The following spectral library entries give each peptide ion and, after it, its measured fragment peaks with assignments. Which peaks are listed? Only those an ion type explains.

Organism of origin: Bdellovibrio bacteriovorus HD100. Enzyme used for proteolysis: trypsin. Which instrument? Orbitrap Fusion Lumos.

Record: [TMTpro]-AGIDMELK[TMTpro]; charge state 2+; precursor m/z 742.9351
[1109.621]=35 y7,
[1034.550]=54 b7,
[1006.557]=9 a7,
[939.512]=41 y5,
[921.465]=80 b6,
[893.469]=11 a6,
[824.485]=62 y4,
[792.424]=32 b5,
[764.426]=4 a5,
[733.933]=14 precursor-H2O++,
[693.446]=26 y3,
[675.432]=5 y3-H2O,
[661.383]=100 b4,
[564.404]=51 y2,
[546.357]=33 b3,
[518.361]=17 a3,
[451.320]=75 y1,
[433.272]=33 b2,
[376.251]=54 b1,
[348.257]=20 a1,
[305.214]=29 whole tag,
[286.139]=5 int GID
Confidence: very strong

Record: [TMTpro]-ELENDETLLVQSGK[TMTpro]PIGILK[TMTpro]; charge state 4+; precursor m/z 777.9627
[1248.635]=16 b8,
[1135.543]=65 b7,
[1117.531]=72 b7-H2O,
[1034.491]=20 b6,
[944.642]=100 y6,
[906.457]=28 b5 isotope,
[905.452]=27 b5,
[874.567]=22 y11++,
[825.029]=23 y10++,
[817.018]=25 y10-NH3++ isotope,
[816.518]=19 y10-NH3++,
[790.423]=29 b4,
[761.001]=43 y9++,
[734.506]=55 y4,
[717.990]=33 y8++ isotope,
[717.486]=30 y8++,
[705.419]=27 int QSGK[TMTpro],
[676.383]=64 b3,
[577.363]=51 int SGK[TMTpro],
[564.403]=87 y2,
[547.340]=30 b2,
[490.329]=33 int GK[TMTpro],
[472.824]=13 y6++,
[451.319]=96 y1,
[434.256]=21 b1,
[305.213]=17 whole tag
Confidence: very strong